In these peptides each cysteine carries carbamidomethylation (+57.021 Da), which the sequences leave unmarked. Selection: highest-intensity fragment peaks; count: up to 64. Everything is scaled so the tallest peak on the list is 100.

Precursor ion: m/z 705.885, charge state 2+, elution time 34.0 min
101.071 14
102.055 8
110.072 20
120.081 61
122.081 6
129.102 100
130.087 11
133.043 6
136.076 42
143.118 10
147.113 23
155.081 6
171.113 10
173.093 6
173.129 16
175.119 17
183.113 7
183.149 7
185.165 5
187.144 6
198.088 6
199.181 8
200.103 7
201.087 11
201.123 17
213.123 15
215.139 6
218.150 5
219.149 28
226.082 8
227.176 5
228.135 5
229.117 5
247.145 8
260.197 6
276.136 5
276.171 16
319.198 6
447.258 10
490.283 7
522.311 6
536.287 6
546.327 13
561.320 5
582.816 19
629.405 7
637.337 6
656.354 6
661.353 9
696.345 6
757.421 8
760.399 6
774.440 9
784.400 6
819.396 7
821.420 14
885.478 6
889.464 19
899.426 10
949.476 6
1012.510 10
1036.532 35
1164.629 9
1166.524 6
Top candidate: VFKFDLDVGATAK
Match confidence: 99%
Modifications: none | Formula: C66H103N15O19 | Calculated mass: 1409.7555 Da | Cleavages seen: 11 of 12 | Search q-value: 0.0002 | Stretches of unproven order: G9-A10
Assignments: 129.102 -> y1-H2O, 120.081 -> imm F, 1036.532 -> y10, 219.149 -> a2, 147.113 -> y1, 889.464 -> y9, 582.816 -> y11++, 201.123 -> y2-NH3, 546.327 -> y6, 130.087 -> y1-NH3, 447.258 -> y5, 1164.629 -> y11, 774.440 -> y8, 661.353 -> y7, 247.145 -> b2, 637.337 -> b5, 656.354 -> y12++, 522.311 -> b4, 319.198 -> y3, 218.150 -> y2, 228.135 -> int. VGA

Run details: The specimen is from Pocillopora acuta. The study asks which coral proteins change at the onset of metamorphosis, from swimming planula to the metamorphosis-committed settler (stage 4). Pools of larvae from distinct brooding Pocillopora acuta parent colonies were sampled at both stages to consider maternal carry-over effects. Conditions of this sample: material: whole larvae (pool of 10); time: stage 4 settler. The digestion used trypsin. Fragmentation by HCD; spectra measured on Q Exactive HF.